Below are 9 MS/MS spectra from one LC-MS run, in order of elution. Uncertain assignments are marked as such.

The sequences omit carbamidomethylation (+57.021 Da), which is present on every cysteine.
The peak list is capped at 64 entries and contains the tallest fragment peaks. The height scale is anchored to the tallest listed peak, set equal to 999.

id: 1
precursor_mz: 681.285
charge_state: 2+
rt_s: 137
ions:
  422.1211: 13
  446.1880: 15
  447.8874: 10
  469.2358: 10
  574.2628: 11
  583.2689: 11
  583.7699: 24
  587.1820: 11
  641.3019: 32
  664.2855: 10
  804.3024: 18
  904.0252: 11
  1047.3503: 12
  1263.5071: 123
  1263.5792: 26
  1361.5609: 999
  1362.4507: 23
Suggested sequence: no confident match

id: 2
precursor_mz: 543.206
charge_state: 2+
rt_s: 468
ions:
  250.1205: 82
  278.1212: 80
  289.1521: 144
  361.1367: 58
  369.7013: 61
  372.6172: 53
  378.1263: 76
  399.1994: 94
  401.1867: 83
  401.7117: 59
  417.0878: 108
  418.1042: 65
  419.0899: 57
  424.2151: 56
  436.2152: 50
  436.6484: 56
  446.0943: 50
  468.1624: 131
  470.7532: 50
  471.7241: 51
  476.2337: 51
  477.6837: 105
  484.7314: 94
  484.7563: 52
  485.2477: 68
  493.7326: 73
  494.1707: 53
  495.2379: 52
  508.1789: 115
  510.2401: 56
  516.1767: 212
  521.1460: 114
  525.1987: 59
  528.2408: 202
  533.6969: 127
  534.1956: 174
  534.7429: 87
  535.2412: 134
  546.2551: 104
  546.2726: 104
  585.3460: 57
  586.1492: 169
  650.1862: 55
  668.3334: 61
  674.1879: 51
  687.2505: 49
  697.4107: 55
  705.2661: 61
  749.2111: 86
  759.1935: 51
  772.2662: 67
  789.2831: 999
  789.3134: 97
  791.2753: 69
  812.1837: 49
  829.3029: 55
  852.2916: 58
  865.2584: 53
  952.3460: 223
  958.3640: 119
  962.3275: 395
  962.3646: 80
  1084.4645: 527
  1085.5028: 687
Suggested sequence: none found

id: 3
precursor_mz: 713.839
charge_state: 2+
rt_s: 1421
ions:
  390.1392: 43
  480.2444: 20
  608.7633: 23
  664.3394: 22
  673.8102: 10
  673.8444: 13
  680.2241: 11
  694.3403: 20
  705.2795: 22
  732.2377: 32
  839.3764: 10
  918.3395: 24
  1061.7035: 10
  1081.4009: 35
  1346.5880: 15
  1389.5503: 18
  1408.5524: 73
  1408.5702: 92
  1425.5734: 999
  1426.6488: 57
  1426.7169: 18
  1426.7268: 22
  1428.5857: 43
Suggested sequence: no peptide assigned

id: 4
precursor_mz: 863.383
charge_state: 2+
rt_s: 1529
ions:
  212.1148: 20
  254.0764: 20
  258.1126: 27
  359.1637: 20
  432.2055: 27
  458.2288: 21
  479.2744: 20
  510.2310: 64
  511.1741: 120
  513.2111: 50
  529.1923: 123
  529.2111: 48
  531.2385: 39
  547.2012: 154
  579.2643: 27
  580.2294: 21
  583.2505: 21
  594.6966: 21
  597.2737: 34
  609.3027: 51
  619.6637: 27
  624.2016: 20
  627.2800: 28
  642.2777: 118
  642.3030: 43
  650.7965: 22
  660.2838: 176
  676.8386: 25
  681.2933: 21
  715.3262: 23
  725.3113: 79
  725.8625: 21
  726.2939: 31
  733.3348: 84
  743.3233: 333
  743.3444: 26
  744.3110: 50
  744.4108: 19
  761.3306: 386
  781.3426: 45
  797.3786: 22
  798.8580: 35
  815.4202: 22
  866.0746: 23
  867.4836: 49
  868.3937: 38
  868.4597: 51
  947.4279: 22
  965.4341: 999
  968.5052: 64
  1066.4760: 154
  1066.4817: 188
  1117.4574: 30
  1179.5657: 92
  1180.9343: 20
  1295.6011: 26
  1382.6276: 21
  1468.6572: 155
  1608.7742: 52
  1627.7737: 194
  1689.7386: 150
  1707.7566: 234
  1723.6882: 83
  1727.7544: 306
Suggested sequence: EQSSDLTPSGDVS[+79.9663]PVK, fairly confident
Chemical formula: C68H113N18O32P
Matched peaks: 510.2310 y4; 609.3027 y5; 781.3426 y7; 868.3937 y8; 965.4341 y9; 1066.4817 y10; 1179.5657 y11; 1468.6572 y14; 798.8580 y15++; 258.1126 b2; 547.2012 b5; 660.2838 b6; 761.3306 b7; 1117.4574 b11; 947.4279 y9-H2O; 968.5052 y10-H3PO4; 529.1923 b5-H2O; 642.2777 b6-H2O; 743.3233 b7-H2O; 744.3110 b7-NH3; 1382.6276 b14-H3PO4; 733.3348 a7

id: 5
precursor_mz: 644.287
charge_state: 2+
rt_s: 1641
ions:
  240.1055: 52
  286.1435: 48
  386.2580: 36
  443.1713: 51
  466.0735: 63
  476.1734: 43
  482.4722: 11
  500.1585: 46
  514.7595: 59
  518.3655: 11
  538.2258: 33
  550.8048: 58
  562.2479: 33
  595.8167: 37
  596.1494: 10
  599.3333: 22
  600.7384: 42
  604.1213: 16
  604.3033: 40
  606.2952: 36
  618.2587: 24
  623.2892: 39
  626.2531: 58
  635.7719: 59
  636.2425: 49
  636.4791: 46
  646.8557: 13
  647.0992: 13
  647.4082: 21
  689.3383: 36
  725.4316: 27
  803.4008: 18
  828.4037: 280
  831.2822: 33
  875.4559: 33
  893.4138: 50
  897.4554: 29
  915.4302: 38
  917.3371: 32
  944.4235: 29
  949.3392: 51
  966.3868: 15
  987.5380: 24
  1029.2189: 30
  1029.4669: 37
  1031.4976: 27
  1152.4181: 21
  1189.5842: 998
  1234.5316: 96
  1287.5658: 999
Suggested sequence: unassigned

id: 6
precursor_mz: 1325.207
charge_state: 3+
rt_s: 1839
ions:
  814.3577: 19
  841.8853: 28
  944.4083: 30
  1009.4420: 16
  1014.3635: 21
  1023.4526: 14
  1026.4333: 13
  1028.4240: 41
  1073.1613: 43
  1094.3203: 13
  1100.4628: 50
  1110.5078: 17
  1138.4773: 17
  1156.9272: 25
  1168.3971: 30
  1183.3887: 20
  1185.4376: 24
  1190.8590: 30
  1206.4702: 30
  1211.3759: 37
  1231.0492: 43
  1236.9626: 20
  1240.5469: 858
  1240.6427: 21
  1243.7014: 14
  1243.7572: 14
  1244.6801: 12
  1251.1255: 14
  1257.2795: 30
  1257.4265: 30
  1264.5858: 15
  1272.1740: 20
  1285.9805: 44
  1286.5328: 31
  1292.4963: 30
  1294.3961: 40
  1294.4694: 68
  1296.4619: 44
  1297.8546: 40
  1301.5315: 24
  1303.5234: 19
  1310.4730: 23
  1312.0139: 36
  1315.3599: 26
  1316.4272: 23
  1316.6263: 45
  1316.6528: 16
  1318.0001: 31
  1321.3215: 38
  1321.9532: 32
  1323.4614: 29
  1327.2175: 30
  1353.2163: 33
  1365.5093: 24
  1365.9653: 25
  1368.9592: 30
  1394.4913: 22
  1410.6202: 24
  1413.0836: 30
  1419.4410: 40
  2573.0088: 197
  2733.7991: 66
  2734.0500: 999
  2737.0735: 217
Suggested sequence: unassigned

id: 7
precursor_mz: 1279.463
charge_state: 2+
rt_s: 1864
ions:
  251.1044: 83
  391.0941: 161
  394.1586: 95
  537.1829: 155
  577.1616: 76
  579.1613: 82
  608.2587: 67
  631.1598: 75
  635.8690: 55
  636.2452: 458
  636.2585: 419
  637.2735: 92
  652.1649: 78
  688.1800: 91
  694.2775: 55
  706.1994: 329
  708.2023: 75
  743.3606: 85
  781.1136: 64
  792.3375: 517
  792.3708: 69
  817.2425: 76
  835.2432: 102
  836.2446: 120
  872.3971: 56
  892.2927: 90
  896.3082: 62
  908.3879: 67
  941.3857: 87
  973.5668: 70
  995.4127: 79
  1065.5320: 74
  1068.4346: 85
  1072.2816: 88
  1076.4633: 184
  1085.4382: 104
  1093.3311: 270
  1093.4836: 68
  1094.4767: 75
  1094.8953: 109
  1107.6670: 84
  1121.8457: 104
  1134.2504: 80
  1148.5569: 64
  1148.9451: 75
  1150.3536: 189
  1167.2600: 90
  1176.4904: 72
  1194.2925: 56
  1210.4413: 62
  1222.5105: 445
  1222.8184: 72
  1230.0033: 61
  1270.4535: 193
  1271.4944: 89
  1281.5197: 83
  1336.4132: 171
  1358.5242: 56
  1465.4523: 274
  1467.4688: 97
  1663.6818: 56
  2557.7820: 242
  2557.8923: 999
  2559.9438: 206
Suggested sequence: not identified

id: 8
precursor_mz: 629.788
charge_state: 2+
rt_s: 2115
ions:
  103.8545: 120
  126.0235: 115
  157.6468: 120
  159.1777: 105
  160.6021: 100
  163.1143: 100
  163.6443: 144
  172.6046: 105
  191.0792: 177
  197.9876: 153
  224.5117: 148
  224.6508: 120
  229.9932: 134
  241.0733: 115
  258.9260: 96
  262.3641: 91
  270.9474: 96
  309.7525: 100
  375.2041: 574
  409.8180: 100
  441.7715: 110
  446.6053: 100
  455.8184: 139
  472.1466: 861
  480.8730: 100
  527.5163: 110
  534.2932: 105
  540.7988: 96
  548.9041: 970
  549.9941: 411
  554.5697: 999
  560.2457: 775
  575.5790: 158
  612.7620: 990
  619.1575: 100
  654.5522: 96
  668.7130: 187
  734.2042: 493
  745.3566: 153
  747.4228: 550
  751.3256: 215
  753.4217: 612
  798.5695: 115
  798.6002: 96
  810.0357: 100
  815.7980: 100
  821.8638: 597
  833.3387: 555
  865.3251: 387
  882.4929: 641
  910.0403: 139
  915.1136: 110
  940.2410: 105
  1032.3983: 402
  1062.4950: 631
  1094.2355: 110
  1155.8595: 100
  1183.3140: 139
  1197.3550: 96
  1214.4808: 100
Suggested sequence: no peptide assigned

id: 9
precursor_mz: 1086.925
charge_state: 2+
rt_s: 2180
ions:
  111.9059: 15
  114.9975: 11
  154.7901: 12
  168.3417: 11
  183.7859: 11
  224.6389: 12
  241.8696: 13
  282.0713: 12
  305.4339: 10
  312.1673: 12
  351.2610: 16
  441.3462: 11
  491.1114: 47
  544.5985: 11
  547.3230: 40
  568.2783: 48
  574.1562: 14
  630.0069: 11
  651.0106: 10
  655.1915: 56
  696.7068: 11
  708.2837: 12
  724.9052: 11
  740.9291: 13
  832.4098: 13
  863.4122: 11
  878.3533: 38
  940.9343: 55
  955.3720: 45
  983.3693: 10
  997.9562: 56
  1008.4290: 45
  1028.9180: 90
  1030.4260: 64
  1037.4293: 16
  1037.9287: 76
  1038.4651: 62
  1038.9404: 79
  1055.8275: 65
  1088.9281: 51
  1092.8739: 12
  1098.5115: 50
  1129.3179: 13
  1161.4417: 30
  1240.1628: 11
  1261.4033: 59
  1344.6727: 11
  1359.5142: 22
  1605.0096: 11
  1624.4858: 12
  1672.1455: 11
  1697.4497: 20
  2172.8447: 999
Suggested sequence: unassigned

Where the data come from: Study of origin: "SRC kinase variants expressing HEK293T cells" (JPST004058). Derived from Homo sapiens. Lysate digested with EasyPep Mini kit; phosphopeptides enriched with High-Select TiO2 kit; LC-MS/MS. Experimental condition: strain: HEK293T; material: cell lysate; extract: TiO2 phosphopeptide enrichment. Protease used: trypsin.